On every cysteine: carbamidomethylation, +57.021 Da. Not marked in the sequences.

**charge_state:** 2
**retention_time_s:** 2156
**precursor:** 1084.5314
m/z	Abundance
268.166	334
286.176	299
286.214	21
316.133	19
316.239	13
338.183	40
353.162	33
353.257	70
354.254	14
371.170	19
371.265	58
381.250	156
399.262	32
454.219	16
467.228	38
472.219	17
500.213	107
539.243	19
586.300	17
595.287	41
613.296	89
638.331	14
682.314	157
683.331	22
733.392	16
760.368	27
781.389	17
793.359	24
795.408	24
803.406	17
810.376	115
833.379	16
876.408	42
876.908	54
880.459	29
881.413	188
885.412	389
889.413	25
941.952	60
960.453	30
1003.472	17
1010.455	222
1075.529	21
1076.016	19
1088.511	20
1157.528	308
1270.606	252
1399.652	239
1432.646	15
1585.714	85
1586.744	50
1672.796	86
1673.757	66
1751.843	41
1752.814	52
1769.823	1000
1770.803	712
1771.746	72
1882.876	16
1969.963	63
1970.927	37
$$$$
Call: VVSLPSWELFEAQSQEYR (secure, 99%)
PTMs: none | Molecular formula: C99H146N24O31 | Theoretical neutral mass: 2167.0586 Da | Matched intensity: 74% | Backbone bonds with an ion: 13 of 17 | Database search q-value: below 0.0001 | Source protein: Transketolase (tkt, Q1CVV7) | Location: 597-614 | Organism: Myxococcus xanthus
Annotated peaks:
- 338.183: y(2)
- 467.228: y(3)
- 595.287: y(4)
- 682.314: y(5)
- 810.376: y(6)
- 881.413: y(7)
- 1010.455: y(8)
- 1157.528: y(9)
- 1270.606: y(10)
- 1399.652: y(11)
- 1585.714: y(12)
- 793.359: y(12)^2
- 1769.823: y(14)
- 885.412: y(14)^2
- 1882.876: y(15)
- 941.952: y(15)^2
- 286.176: b(3)
- 399.262: b(4)
- 876.408: y(14)-H2O^2
- 876.908: y(14)-NH3^2
- 268.166: b(3)-H2O
- 381.250: b(4)-H2O
- 880.459: b(8)-H2O
- 371.265: a(4)
- 1075.529: prec-H2O^2
- 1076.016: prec-NH3^2
- 353.162: PSW-H2O internal
- 371.170: PSW internal
- 500.213: PSWE internal
- 613.296: PSWEL internal
- 760.368: PSWELF internal

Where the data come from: Derived from Myxococcus xanthus DK 1622. Conditions of this sample: strain: DK1622 background; material: cells. Proteolysis: trypsin. How were the spectra acquired? On Orbitrap Exploris 480, using HCD.